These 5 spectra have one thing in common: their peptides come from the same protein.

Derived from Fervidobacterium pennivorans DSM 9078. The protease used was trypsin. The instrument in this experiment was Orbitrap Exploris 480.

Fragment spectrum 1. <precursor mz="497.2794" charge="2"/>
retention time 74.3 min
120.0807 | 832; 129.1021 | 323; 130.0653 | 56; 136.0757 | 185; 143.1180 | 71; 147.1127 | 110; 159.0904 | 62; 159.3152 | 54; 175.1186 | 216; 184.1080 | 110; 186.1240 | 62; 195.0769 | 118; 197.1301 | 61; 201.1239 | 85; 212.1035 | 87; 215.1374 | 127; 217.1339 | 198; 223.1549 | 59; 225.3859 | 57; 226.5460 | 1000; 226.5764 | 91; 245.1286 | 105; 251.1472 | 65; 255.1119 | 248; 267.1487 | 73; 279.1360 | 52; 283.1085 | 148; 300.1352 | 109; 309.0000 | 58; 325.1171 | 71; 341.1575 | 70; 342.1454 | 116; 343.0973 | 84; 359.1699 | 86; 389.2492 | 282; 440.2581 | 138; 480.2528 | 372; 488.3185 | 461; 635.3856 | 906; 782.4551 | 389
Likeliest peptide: NPFFVTLR
Confidence: 99%
Lower-ranked matches: none in contention
Assigned peaks:
120.0807: immonium F
175.1186: y1+
184.1080: a2+
195.0769: b2-NH3+
197.1301: internal TL-H2O
201.1239: internal VT
212.1035: b2+
215.1374: internal TL
217.1339: internal PF-CO
245.1286: internal PF
341.1575: b3-H2O+
342.1454: b3-NH3+
359.1699: b3+
389.2492: y3+
440.2581: y7++
488.3185: y4+
635.3856: y5+
782.4551: y6+

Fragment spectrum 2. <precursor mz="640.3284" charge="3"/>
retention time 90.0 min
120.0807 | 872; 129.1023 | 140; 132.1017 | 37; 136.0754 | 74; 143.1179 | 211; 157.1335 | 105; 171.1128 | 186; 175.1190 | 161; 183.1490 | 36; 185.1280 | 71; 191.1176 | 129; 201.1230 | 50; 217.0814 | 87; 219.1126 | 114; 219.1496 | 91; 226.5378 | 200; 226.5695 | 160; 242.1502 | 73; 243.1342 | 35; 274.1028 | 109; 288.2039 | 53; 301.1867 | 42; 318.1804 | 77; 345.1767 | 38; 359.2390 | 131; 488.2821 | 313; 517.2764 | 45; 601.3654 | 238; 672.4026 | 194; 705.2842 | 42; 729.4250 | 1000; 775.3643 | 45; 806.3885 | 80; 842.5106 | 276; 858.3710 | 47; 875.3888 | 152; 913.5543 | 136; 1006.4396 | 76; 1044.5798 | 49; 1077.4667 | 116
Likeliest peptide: AVFAQNDEMALGAIEAIR
Confidence: 99%
Lower-ranked matches: none in contention
Assigned peaks:
120.0807: immonium F
143.1179: a2+
157.1335: internal AL-CO
171.1128: b2+
175.1190: y1+
185.1280: internal AL
191.1176: internal FA-CO
219.1126: internal FA
242.1502: internal ALG
243.1342: internal IE
288.2039: y2+
301.1867: y5++
318.1804: b3+
359.2390: y3+
488.2821: y4+
517.2764: b5+
601.3654: y5+
672.4026: y6+
729.4250: y7+
842.5106: y8+
875.3888: b8+
913.5543: y9+
1044.5798: y10+
1077.4667: b10+

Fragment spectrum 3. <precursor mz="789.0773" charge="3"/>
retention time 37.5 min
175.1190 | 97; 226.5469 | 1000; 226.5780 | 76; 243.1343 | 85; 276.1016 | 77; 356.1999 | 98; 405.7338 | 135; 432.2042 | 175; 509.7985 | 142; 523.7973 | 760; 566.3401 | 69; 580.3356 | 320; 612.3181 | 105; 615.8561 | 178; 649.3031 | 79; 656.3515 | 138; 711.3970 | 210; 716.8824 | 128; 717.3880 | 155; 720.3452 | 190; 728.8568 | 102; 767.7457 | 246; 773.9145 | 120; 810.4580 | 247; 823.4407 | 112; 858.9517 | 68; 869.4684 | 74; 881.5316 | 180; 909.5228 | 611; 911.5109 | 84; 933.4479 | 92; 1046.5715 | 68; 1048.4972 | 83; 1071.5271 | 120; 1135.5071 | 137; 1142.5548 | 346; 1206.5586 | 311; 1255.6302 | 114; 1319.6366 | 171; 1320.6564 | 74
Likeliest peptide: RAAAGGQVVVHIASDNVAGGAM[+15.9949]AAR
Confidence: 99%
Lower-ranked matches: none in contention
Assigned peaks:
175.1190: y1+
276.1016: internal GAM[+15.9949]
356.1999: b8++
405.7338: b9++
523.7973: b11++
580.3356: b12++
612.3181: b7+
615.8561: b13++
649.3031: y7+
656.3515: y8-CH4SO+
711.3970: b8+
716.8824: b15++
717.3880: b15++ isotope
720.3452: y8+
728.8568: y15++
767.7457: parent-CH4SO+++
773.9145: b16++
810.4580: b9+
823.4407: b17++
858.9517: b18++
881.5316: a10+
909.5228: b10+
933.4479: y10+
1046.5715: b11+
1048.4972: y11+
1135.5071: y12+
1142.5548: y13-CH4SO+
1206.5586: y13+
1255.6302: y14-CH4SO+
1319.6366: y14+

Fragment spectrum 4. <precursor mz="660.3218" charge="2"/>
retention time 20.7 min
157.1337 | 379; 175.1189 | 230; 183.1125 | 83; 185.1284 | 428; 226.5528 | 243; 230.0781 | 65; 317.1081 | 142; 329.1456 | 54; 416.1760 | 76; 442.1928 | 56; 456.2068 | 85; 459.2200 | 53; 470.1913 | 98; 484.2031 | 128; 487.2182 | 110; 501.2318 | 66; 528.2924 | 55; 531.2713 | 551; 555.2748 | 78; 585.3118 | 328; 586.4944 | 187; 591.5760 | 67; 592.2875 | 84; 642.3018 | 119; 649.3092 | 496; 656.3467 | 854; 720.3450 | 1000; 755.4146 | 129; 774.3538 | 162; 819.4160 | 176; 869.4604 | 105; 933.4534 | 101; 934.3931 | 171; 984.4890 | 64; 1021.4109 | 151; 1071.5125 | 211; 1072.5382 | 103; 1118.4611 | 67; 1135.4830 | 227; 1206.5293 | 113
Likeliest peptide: IASDNVAGGAM[+15.9949]AAR
Confidence: 99%
Lower-ranked matches: none in contention
Assigned peaks:
157.1337: a2+
175.1189: y1+
185.1284: b2+
230.0781: internal DN
317.1081: internal SDN
329.1456: internal DNV
416.1760: internal SDNV
484.2031: b5-NH3+
501.2318: b5+
528.2924: y6-CH4SO+
585.3118: y7-CH4SO+
592.2875: y6+
649.3092: y7+
656.3467: y8-CH4SO+
720.3450: y8+
755.4146: y9-CH4SO+
819.4160: y9+
869.4604: y10-CH4SO+
933.4534: y10+
984.4890: y11-CH4SO+
1071.5125: y12-CH4SO+

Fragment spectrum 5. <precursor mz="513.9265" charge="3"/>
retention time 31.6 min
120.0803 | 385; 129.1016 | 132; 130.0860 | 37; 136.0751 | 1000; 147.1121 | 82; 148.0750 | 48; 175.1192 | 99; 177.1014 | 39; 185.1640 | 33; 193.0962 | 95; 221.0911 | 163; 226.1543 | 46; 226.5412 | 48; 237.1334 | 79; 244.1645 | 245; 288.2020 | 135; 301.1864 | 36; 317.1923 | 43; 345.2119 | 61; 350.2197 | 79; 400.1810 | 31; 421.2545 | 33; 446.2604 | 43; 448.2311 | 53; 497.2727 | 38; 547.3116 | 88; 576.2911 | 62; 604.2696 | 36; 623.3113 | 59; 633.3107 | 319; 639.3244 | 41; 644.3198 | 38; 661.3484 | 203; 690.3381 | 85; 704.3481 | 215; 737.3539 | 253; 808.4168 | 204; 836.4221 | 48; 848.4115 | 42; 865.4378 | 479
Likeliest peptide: VHIASDNVAGGAMAAR
Confidence: 99%
Lower-ranked matches: none in contention
Assigned peaks:
175.1192: y1+
237.1334: b2+
317.1923: y3+
350.2197: b3+
400.1810: internal DNVA
421.2545: b4+
448.2311: y4+
576.2911: y6+
623.3113: b6+
633.3107: y7+
704.3481: y8+
737.3539: b7+
836.4221: b8+

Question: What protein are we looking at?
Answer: Monosaccharide ABC transporter substrate-binding protein, CUT2 family (Ferpe_0154, H9U9W4).

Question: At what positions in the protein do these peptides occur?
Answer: NPFFVTLR (31-38), RAAAGGQVVVHIASDNVAGGAMAAR (108-132), VHIASDNVAGGAMAAR (117-132), IASDNVAGGAMAAR (119-132), AVFAQNDEMALGAIEAIR (204-221).

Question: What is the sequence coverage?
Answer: 51 of 290 residues; coverage 18%.